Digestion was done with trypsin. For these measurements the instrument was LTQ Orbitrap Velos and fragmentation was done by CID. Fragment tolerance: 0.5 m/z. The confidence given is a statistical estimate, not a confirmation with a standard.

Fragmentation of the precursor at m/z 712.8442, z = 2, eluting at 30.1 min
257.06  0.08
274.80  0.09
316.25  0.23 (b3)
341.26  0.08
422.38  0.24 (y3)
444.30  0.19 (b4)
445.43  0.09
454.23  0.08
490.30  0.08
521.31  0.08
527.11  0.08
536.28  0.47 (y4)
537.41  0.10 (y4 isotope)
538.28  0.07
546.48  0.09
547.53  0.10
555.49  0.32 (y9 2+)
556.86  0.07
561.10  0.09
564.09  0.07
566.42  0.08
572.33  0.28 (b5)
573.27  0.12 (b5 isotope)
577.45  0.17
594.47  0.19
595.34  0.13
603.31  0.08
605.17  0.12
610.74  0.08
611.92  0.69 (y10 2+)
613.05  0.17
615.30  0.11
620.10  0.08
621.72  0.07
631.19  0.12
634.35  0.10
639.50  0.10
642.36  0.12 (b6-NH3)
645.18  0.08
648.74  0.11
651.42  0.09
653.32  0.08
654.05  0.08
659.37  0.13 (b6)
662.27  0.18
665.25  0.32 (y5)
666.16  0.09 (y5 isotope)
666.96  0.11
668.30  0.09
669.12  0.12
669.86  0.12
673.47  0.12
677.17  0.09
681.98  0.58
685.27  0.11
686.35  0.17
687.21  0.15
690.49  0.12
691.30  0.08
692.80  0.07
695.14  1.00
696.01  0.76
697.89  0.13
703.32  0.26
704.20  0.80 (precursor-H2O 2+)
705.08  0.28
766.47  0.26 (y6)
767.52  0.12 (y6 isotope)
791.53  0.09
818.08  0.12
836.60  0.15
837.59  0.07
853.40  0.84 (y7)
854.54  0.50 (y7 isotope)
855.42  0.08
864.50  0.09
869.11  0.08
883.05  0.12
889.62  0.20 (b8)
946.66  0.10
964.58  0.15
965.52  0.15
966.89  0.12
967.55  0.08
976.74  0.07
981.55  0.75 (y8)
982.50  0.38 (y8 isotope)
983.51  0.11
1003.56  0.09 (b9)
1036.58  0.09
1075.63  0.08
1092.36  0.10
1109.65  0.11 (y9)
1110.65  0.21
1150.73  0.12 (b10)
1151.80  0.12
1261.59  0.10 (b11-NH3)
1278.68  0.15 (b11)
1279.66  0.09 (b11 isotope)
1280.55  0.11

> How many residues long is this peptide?
Length: 12 residues.

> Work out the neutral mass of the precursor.
The value is 1423.674 Da, the product of (m/z − 1.00728) and 2.

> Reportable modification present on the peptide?
No, nothing to report.

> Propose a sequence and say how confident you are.
MALQQSTENFQK [firm]

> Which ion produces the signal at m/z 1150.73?
Ion: b10. m/z: 1150.73. Corresponds to the first 10 residues (MALQQSTENF), charge 1+.

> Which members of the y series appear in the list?
y3, y4, y5, y6, y7, y8, y9 and y10.

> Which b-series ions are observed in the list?
b3, b4, b5, b6, b8, b9, b10 and b11.